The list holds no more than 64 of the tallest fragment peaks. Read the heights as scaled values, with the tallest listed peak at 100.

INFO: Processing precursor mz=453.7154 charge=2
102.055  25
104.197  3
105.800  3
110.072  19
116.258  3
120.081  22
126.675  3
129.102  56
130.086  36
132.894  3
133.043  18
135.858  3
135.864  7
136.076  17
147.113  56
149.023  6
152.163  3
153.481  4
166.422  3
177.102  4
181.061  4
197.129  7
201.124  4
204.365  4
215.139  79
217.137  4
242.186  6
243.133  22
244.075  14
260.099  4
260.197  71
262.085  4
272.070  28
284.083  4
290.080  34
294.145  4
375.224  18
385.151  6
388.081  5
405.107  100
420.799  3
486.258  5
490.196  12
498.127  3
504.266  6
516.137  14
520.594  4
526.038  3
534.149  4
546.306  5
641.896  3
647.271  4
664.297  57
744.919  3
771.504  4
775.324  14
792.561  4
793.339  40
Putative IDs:
1) LEC[Carbamidomethyl]EDIK [0.99]
Mods: carbamidomethylation on C3 | Molecular formula: C37H63N9O15S | Calculated monoisotopic mass: 905.4164 Da | Precursor error: -0.2 ppm | Backbone bonds with an ion: 6 of 6 | Residues the ladder does not order: none
Matched peaks: immonium E at 102.055, y1-H2O at 129.102, y1-NH3 at 130.086, immonium C(cam) at 133.043, y1 at 147.113, a2 at 215.139, y2-H2O at 242.186, b2 at 243.133, y2 at 260.197, int(EC[Carbamidomethyl]-CO) at 262.085, int(EC[Carbamidomethyl]-H2O) at 272.070, int(EC[Carbamidomethyl]) at 290.080, y3 at 375.224, b3-H2O at 385.151, int(C[Carbamidomethyl]ED) at 405.107, y4-H2O at 486.258, y4 at 504.266, int(EC[Carbamidomethyl]ED) at 534.149, y5-NH3 at 647.271, y5 at 664.297, y6-H2O at 775.324, y6 at 793.339

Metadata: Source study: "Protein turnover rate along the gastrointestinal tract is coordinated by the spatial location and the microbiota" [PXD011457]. This sample is of Mus musculus origin. Recorded for this sample: fraction: SAX fraction pH 3. enzyme=trypsin. Fragmentation used: HCD.